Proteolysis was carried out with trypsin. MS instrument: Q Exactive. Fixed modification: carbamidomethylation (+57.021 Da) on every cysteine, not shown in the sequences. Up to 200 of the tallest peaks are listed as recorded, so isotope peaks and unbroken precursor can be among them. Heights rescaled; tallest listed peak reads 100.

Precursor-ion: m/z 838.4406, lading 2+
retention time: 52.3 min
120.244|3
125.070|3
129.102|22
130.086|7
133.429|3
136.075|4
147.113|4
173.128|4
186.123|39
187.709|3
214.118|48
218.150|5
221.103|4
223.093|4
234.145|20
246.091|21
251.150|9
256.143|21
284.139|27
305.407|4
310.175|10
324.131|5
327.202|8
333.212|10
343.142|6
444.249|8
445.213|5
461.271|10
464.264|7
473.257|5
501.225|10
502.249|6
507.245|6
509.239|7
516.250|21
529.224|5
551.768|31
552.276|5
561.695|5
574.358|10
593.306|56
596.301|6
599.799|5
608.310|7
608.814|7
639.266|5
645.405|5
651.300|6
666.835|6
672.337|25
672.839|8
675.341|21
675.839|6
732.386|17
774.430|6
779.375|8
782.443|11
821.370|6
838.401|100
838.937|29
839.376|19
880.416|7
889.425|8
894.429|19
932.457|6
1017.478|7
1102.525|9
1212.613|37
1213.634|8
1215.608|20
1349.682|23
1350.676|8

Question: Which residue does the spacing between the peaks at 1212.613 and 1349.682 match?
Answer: Here the gap is 137.069, a match for histidine (H) with its residue mass of 137.059.

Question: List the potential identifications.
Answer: NVLHTVDDHAIQVSK
Confidence: 99%

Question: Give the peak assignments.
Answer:
129.102 y1-H2O
130.086 y1-NH3
147.113 y1
186.123 a2
214.118 b2
234.145 y2
251.150 int LH
310.175 b3-NH3
324.131 int DHA
327.202 b3
333.212 y3
444.249 y4-NH3
461.271 y4
464.264 b4
507.245 b9-H2O(2+)
516.250 b9(2+)
551.768 b10(2+)
574.358 y5
599.799 b11-NH3(2+)
608.310 b11(2+)
608.814 b11(2+) isotope
666.835 y12-NH3(2+)
672.337 b12(2+)
672.839 b12(2+) isotope
675.341 y12(2+)
675.839 y12(2+) isotope
782.443 y7
894.429 b8
1102.525 b10
1212.613 y11
1215.608 b11
1349.682 y12
1350.676 y12 isotope

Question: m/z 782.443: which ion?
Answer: Ion: y7. m/z: 782.443. Corresponds to the last 7 residues (HAIQVSK), charge 1+.

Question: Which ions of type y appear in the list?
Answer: y1, y2, y3, y4, y5, y7, y11 and y12.